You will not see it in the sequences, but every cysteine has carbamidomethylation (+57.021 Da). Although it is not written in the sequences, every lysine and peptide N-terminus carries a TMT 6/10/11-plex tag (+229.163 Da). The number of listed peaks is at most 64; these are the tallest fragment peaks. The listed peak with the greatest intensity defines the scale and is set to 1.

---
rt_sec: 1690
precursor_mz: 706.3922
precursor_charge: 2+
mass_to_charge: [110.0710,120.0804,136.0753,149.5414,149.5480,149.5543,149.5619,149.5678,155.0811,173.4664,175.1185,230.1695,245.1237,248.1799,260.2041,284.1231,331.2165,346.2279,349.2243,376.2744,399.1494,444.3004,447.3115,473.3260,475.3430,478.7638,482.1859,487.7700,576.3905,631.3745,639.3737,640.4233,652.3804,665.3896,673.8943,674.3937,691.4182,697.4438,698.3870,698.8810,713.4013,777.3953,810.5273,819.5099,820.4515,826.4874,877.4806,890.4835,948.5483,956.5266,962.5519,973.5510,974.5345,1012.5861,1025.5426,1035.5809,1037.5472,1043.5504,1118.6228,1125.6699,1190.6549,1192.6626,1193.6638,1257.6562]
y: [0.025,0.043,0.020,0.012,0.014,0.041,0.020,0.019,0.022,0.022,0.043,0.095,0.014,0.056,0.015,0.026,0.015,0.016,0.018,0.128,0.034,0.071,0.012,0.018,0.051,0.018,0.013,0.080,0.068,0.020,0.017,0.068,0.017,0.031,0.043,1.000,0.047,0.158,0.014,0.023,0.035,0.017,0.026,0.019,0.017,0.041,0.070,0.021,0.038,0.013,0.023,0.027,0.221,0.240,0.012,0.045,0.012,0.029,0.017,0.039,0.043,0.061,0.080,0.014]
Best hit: M[Oxidation]SEALLFLSR (0.90)
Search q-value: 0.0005
Protein match: GTPase-activating protein gyp2-like protein (CTHT_0007900, G0RZW8)
Taxon: Chaetomium thermophilum
Neutral mass: 1410.770 Da
Order taken from the database: A4-L5, L8-S9
Explained peaks: 120.08 (imm(F)), 175.12 (y1), 230.17 (cleaved tag), 245.12 (y2-17), 674.39 (precursor-64^2+), 713.40 (b5-64), 777.40 (b5), 819.51 (y7), 826.49 (b6-64), 890.48 (b6), 948.55 (y8), 973.55 (b7-64), 1035.58 (y9), 1037.55 (b7)

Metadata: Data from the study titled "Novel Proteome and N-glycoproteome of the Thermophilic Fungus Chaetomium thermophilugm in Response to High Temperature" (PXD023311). Organism: Thermochaetoides thermophila. Protease: trypsin. For these measurements the instrument was Q Exactive Plus and fragmentation was done by HCD.